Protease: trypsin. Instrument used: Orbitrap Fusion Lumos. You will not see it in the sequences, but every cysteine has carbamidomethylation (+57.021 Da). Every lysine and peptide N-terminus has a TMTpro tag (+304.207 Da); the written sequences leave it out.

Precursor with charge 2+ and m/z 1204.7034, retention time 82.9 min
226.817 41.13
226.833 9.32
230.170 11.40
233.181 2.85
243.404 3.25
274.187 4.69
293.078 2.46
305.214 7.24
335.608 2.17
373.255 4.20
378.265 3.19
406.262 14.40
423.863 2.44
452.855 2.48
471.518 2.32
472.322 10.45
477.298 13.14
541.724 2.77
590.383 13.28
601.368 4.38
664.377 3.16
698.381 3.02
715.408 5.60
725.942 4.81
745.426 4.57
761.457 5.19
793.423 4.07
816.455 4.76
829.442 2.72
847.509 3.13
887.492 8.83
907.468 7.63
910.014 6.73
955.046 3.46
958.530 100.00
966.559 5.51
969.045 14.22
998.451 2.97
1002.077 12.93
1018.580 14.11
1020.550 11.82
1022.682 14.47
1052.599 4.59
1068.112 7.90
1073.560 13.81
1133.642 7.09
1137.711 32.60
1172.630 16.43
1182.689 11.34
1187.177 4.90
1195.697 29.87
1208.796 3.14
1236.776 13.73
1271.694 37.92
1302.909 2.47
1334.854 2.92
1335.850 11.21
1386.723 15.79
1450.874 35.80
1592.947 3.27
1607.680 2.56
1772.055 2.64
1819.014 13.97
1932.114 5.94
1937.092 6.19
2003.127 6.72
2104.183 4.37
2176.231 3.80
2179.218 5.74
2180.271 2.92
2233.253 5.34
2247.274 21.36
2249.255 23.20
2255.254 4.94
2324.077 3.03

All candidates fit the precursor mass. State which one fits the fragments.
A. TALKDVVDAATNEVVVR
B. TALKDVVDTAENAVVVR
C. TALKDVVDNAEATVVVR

(A)

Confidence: secure, 99%
Fragment assignments:
274.187	y_2
305.214	intact tag
373.255	y_3
378.265	a_1
406.262	b_1
472.322	y_4
477.298	b_2
590.383	b_3
601.368	y_5
698.381	y_6-NH3
715.408	y_6
725.942	b_8++
761.457	b_9++
816.455	y_7
847.509	b_11++
887.492	y_8
910.014	y_14++
958.530	y_9
966.559	y_15++
969.045	b_13++
1002.077	y_16++
1018.580	b_14++
1022.682	b_4
1068.112	b_15++
1073.560	y_10
1137.711	b_5
1172.630	y_11
1195.697	precursor-H2O++
1236.776	b_6
1271.694	y_12
1335.850	b_7
1386.723	y_13
1450.874	b_8
1592.947	b_10
1819.014	y_14
1932.114	y_15
1937.092	b_13
2003.127	y_16